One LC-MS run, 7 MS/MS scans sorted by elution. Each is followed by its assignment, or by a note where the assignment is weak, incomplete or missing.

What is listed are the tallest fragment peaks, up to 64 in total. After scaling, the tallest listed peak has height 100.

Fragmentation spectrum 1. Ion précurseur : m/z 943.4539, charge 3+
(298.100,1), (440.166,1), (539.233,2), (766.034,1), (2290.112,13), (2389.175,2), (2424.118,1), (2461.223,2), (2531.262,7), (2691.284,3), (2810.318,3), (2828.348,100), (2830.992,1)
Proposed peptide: HC(cam)AAVPSC(cam)SAEHLRPIHDIAAEATSK
Confidence: 0.60
Close rivals: another sequence or form (0.40)
Labelled peaks:
2290.112: y21
2389.175: y22
2531.262: y24
2691.284: y25
298.100: b2
440.166: b4
539.233: b5
2828.348: precursor

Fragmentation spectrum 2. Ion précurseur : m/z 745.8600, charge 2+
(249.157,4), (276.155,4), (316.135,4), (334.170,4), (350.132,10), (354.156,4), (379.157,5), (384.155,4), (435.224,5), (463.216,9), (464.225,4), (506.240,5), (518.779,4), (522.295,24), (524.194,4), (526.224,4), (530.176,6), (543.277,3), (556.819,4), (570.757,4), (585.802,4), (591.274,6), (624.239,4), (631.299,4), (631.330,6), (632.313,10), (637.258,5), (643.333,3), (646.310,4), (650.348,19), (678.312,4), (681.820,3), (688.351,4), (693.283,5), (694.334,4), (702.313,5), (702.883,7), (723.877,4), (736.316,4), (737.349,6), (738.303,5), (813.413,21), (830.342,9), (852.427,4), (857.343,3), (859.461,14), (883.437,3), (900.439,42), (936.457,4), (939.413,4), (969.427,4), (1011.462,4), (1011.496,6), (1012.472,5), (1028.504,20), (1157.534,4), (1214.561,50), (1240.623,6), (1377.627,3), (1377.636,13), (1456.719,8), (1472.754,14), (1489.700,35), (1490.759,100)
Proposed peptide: LYGEQSYQFVEK
Confidence: 0.99
Cleavages seen: 9 of 11
Labelled peaks:
276.155: y2
522.295: y4
650.348: y5
813.413: y6
900.439: y7
1028.504: y8
1157.534: y9
1214.561: y10
1377.636: y11
334.170: b3
463.216: b4
591.274: b5
678.312: b6
969.427: b8
1011.462: y8-NH3
506.240: y8-NH3++
570.757: y9-NH3++
249.157: a2
435.224: a4
737.349: precursor-NH3++
350.132: internal YGE
379.157: internal QSY
526.224: internal SYQF

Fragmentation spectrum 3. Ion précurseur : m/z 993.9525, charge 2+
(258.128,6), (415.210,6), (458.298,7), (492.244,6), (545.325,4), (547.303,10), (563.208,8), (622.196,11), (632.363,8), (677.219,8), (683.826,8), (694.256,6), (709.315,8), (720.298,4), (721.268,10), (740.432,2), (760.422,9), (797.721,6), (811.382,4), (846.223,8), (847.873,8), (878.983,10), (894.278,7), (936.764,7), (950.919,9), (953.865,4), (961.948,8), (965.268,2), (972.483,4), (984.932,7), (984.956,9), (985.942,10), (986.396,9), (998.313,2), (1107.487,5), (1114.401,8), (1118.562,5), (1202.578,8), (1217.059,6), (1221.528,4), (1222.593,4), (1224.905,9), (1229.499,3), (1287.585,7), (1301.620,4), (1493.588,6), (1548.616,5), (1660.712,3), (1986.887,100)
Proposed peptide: C(cam)ISM(ox)ADC(cam)M(ox)ILQSSPTIK
Confidence: 0.90
Cleavages seen: 6 of 16
Labelled peaks:
458.298: y4
545.325: y5
632.363: y6
760.422: y7
694.256: b6
1114.401: b9
984.956: precursor-H2O++

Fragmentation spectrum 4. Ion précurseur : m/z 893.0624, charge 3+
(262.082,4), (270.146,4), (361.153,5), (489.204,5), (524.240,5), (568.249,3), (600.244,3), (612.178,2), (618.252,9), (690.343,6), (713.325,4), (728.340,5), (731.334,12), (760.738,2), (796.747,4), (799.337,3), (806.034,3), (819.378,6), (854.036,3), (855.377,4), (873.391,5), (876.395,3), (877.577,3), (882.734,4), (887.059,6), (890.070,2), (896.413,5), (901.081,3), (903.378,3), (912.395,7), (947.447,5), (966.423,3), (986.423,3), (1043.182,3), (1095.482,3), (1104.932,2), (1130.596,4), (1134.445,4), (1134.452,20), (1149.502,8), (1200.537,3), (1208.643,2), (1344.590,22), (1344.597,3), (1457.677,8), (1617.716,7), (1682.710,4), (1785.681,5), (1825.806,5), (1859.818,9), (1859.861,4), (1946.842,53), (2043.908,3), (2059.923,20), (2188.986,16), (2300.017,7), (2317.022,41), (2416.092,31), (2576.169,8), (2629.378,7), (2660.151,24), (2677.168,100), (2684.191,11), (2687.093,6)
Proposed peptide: TC(cam)VQEISNQC(cam)LPLPC(cam)HTDGYER
Confidence: 0.99
Cleavages seen: 13 of 21
Labelled peaks:
524.240: y4
1134.452: y9
1344.597: y11
1457.677: y12
1617.716: y13
873.391: y14++
1859.818: y15
1946.842: y16
2059.923: y17
2188.986: y18
2317.022: y19
2416.092: y20
806.034: y20+++
2576.169: y21
262.082: b2
361.153: b3
489.204: b4
618.252: b5
731.334: b6
2300.017: y19-NH3
600.244: b5-H2O
713.325: b6-H2O
887.059: precursor-H2O+++
2677.168: precursor

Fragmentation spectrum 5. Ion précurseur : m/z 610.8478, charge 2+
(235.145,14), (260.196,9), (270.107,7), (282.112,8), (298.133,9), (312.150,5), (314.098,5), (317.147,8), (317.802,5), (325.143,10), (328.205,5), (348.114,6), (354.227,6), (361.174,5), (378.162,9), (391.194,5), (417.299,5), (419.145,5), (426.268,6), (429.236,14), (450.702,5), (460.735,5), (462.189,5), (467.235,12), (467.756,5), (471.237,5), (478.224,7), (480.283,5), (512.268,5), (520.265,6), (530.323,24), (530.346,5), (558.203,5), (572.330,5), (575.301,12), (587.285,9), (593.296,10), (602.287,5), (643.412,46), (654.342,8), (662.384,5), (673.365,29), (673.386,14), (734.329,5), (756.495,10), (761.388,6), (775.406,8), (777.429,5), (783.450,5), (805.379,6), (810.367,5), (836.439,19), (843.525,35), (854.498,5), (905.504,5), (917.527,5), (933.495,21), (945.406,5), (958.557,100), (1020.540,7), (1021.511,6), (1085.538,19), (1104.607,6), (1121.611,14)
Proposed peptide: VYDSLLNVGLK
Confidence: 0.99
Cleavages seen: 7 of 10
Labelled peaks:
260.196: y2
530.323: y5
643.412: y6
756.495: y7
843.525: y8
958.557: y9
1121.611: y10
378.162: b3
235.145: a2

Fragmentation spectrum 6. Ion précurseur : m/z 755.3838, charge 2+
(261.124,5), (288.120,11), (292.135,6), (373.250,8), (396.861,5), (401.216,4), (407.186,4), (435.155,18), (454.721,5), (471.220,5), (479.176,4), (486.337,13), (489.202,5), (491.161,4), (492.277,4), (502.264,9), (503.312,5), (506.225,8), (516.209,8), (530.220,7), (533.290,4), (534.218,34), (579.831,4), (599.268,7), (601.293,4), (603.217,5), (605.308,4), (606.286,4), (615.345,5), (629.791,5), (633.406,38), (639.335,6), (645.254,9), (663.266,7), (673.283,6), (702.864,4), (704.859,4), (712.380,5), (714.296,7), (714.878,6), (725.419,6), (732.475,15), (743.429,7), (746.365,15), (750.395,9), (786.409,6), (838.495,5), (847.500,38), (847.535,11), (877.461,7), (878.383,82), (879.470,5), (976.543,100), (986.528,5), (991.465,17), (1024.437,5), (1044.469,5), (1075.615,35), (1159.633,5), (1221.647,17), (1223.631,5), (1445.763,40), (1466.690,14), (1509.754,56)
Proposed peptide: TGEM(ox)VEDVFIVVR
Confidence: 0.99
Cleavages seen: 9 of 12
Labelled peaks:
373.250: y3
486.337: y4
633.406: y5
732.475: y6
847.500: y7
976.543: y8
1075.615: y9
704.859: y12++
288.120: b3
435.155: b4
534.218: b5
663.266: b6
1024.437: b9
516.209: b5-H2O
599.268: b6-CH4SO
645.254: b6-H2O
714.296: b7-CH4SO
506.225: a5
1509.754: precursor

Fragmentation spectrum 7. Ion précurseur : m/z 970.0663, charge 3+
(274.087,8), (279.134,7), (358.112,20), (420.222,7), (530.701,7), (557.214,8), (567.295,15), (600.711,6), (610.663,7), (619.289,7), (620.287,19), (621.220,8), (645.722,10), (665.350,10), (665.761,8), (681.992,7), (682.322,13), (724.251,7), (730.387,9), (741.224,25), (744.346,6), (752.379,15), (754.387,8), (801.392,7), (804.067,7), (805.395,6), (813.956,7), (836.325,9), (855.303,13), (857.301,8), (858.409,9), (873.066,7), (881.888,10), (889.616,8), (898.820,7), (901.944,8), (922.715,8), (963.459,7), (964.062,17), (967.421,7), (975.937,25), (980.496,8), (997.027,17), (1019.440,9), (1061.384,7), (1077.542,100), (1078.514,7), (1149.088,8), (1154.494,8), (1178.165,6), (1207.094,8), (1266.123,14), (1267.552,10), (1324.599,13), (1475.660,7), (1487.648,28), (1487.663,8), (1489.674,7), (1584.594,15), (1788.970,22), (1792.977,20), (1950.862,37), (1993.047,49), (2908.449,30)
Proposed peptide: TDC(cam)PSGADEQSC(cam)IYSC(cam)PDLGQFLC(cam)K
Confidence: 0.90
Cleavages seen: 9 of 24
Labelled peaks:
420.222: y3
567.295: y4
752.379: y6
980.496: y8
1077.542: y9
619.289: y10++
1324.599: y11
1487.663: y12
744.346: y12++
1061.384: b10
1584.594: b14
963.459: y8-NH3
964.062: precursor-H2O+++

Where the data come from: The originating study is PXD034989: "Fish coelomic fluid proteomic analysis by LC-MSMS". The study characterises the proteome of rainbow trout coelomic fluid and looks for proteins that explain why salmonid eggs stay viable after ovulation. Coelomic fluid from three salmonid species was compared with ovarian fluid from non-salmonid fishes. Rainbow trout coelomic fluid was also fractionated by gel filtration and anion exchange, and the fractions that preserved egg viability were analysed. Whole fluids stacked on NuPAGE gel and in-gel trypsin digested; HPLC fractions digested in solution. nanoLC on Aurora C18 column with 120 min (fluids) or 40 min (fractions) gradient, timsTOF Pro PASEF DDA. Cleavage enzyme: trypsin. Instrument | timsTOF Pro.